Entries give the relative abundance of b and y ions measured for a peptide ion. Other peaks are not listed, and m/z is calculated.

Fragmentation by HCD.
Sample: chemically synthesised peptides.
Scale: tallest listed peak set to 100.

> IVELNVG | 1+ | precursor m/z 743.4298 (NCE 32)
175.108 4 y2
213.160 67 b2
289.151 6 y3
342.202 100 b3
402.235 4 y4
455.286 13 b4
531.277 1 y5
569.329 18 b5
668.398 13 b6

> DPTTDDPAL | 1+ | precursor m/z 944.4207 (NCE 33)
132.102 2 y1
203.139 10 y2
213.087 55 b2
300.192 100 y3
314.135 62 b3
415.182 25 b4
530.209 58 b5
645.236 65 b6
742.289 7 b7
813.326 10 b8

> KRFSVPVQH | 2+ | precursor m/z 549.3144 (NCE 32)
156.077 100 y1
284.135 7 y2
285.203 1 b2
358.216 5 b6^2
383.204 2 y3
407.750 4 b7^2
471.780 4 b8^2
480.257 10 y4
519.304 2 b4
618.372 20 b5
715.425 3 b6
814.493 32 b7
942.552 60 b8

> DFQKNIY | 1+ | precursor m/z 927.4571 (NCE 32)
263.103 59 b2
391.161 59 b3
519.256 15 b4
537.303 32 y4
633.299 100 b5
746.383 41 b6

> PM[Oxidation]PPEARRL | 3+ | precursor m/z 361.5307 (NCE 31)
245.095 15 b2
258.174 27 y4^2
288.203 3 y2
342.148 1 b3
371.222 36 y6^2
419.748 100 y7^2
493.266 9 y8^2
515.341 3 y4
644.384 2 y5
741.437 18 y6

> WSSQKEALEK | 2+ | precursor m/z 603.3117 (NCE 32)
147.113 69 y1
274.119 29 b2
276.155 35 y2
389.239 13 y3
460.277 37 y4
466.756 37 y8^2
489.209 6 b4
510.272 92 y9^2
589.319 42 y5
717.414 56 y6
746.347 10 b6
817.384 13 b7
845.473 21 y7
930.468 19 b8
932.505 100 y8
1019.537 90 y9
1059.510 12 b9

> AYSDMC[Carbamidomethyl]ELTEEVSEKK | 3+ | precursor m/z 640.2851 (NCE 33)
147.113 24 y1
235.108 72 b2
275.208 48 y2
322.140 10 b3
404.250 10 y3
437.167 3 b4
475.245 7 y8^2
491.282 76 y4
531.787 7 y9^2
590.351 34 y5
596.309 3 y10^2
676.324 48 y11^2
719.393 41 y6
741.844 41 y12^2
799.358 21 y13^2
842.874 97 y14^2
848.436 52 y7
924.406 7 y15^2
949.484 100 y8
1062.568 55 y9
1191.610 34 y10
1351.641 24 y11
1482.682 3 y12